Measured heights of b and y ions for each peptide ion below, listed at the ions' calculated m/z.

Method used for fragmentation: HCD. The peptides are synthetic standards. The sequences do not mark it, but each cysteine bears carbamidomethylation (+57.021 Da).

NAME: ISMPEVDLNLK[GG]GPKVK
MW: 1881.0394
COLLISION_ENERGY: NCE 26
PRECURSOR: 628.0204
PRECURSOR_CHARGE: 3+
mass	Int.	assignment
147.113	3	y1
201.123	12	b2
528.350	3	y5
555.853	1	y9++
613.367	1	y10++
662.901	4	y11++
727.422	4	y12++
770.488	1	y6
775.949	100	y13++
841.469	24	y14++
884.985	30	y15++
997.615	1	y8
1225.726	1	y10
$$$$

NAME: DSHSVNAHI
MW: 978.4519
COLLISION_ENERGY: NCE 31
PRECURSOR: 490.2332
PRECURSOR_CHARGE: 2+
mass	Int.	assignment
132.102	4	y1
203.066	3	b2
269.161	54	y2
340.125	28	b3
340.198	11	y3
389.204	100	y7++
424.686	51	b8++
427.157	14	b4
432.720	31	y8++
454.241	14	y4
526.226	7	b5
553.309	18	y5
640.341	66	y6
711.306	69	b7
777.400	11	y7
848.365	5	b8
$$$$

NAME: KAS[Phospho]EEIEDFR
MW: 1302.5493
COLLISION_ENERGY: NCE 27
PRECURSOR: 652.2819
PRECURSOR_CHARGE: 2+
mass	Int.	assignment
175.119	4	y1
200.139	15	b2
322.187	100	y2
367.138	2	b3
437.214	4	y3
496.180	2	b4
566.257	7	y4
625.223	3	b5
679.341	9	y5
738.307	4	b6
808.384	9	y6
867.350	4	b7
937.426	15	y7
982.377	35	b8
1104.425	7	y8
1175.462	3	y9
$$$$

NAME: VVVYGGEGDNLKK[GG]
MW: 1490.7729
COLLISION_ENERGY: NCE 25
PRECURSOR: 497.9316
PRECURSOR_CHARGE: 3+
mass	Int.	assignment
199.144	89	b2
261.156	16	y1
298.213	26	b3
366.206	2	y5++
389.251	12	y2
394.717	3	y6++
459.238	9	y7++
461.276	2	b4
487.749	21	y8++
502.335	8	y3
516.259	44	y9++
518.297	1	b5
597.791	100	y10++
616.378	10	y4
647.325	78	y11++
696.859	6	y12++
731.405	10	y5
788.426	30	y6
917.469	9	y7
974.490	13	y8
1031.512	43	y9
1194.575	5	y10
$$$$

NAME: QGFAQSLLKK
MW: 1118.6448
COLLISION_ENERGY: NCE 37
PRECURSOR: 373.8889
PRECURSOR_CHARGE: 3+
mass	Int.	assignment
147.113	64	y1
186.087	12	b2
194.650	2	y3++
251.192	3	y4++
275.208	100	y2
294.708	3	y5++
333.156	28	b3
388.292	57	y3
394.255	7	y7++
404.193	14	b4
501.376	19	y4
588.408	52	y5
716.466	5	y6
787.504	8	y7
$$$$

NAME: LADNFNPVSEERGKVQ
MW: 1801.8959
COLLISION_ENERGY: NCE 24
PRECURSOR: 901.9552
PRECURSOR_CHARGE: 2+
mass	Int.	assignment
147.076	5	y1
185.128	3	b2
246.145	8	y2
300.155	4	b3
374.240	1	y3
414.198	10	b4
431.261	5	y4
561.267	17	b5
564.804	4	y10++
587.362	8	y5
621.826	6	y11++
675.310	24	b6
695.360	6	y12++
716.405	10	y6
752.381	47	y13++
772.362	3	b7
779.386	35	b14++
809.895	27	y14++
828.921	100	b15++
845.413	16	y15++
871.431	9	b8
932.480	27	y8
958.463	2	b9
1031.548	5	y9
1087.505	2	b10
1128.601	76	y10
1216.548	2	b11
1242.644	27	y11
1372.649	3	b12
1389.712	6	y12
1429.671	2	b13
1557.766	4	b14
1656.834	2	b15
$$$$

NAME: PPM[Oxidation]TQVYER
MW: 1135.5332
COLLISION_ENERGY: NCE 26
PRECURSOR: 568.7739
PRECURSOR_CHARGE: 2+
mass	Int.	assignment
175.119	12	y1
195.113	1	b2
342.148	4	b3
443.196	1	b4
467.225	4	y3
471.721	4	y7++
520.247	100	y8++
566.293	6	y4
670.323	6	b6
694.352	4	y5
795.400	14	y6
942.435	7	y7
962.429	7	b8
1039.488	13	y8
$$$$

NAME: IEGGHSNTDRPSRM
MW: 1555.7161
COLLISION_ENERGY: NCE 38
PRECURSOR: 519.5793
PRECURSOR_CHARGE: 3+
mass	Int.	assignment
243.134	11	b2
300.155	1	b3
323.676	9	y5++
357.177	2	b4
456.196	2	b9++
488.735	4	y8++
490.244	10	y4
532.251	24	y9++
600.781	10	y10++
629.291	11	y11++
646.345	12	y5
657.802	100	y12++
722.323	68	y13++
$$$$

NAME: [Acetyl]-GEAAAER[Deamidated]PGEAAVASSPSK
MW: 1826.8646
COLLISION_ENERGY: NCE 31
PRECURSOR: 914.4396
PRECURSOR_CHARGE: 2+
mass	Int.	assignment
229.082	11	b2
300.119	55	b3
331.198	9	y3
371.156	74	b4
418.230	4	y4
442.193	31	b5
505.262	5	y5
550.783	6	y12++
571.236	6	b6
576.299	9	y6
675.367	4	y7
746.404	3	y8
817.441	2	y9
1003.505	4	y11
1100.558	100	y12
1257.643	5	y13
1386.686	2	y14
1457.723	2	y15
$$$$

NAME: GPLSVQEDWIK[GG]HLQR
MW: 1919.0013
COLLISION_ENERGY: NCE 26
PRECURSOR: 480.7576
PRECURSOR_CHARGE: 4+
mass	Int.	assignment
155.081	59	b2
175.119	7	y1
268.166	15	b3
303.178	6	y2
355.198	14	b4
365.545	13	y7+++
398.233	25	y5++
403.888	5	y8+++
416.262	11	y3
454.266	17	b5
454.775	36	y6++
489.588	13	y10+++
522.611	30	y11+++
547.815	65	y7++
551.622	45	y12+++
553.320	13	y4
582.325	7	b6
589.316	58	y13+++
605.328	70	y8++
669.849	100	y9++
733.879	70	y10++
783.413	33	y11++
795.458	13	y5
826.394	6	b8
826.929	35	y12++
908.542	6	y6
$$$$

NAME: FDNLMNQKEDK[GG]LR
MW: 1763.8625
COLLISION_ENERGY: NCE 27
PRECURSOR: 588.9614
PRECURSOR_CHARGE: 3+
mass	Int.	assignment
175.119	6	y1
263.103	30	b2
288.203	3	y2
377.146	18	b3
451.756	4	y6++
490.230	6	b4
515.786	4	y7++
530.341	8	y3
572.807	26	y8++
638.327	68	y9++
645.368	10	y4
694.869	35	y10++
739.341	1	b11++
751.891	100	y11++
774.410	20	y5
809.404	86	y12++
902.505	8	y6
1030.564	3	y7
1144.607	6	y8
1275.647	2	y9
$$$$

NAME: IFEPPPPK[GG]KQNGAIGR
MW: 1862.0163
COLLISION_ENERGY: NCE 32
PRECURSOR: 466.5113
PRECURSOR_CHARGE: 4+
mass	Int.	assignment
175.119	21	y1
232.140	7	y2
261.160	31	b2
345.224	12	y3
390.202	7	b3
422.243	5	y8++
427.246	22	y11+++
459.597	31	y12+++
473.283	14	y5
487.255	19	b4
491.948	37	y13+++
543.312	16	y9++
584.308	15	b5
587.326	15	y6
591.839	86	y10++
640.365	100	y11++
681.361	6	b6
688.891	48	y12++
715.385	14	y7
737.418	19	y13++
843.480	13	y8
1085.617	4	y9
1182.670	5	y10
$$$$

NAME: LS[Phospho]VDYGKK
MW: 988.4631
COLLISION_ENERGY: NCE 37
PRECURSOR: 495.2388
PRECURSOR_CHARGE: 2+
mass	Int.	assignment
147.113	24	y1
248.150	1	y4++
275.208	27	y2
281.090	5	b2
305.663	2	y5++
332.229	49	y3
495.293	100	y4
610.320	59	y5
709.388	10	y6
876.386	2	y7
$$$$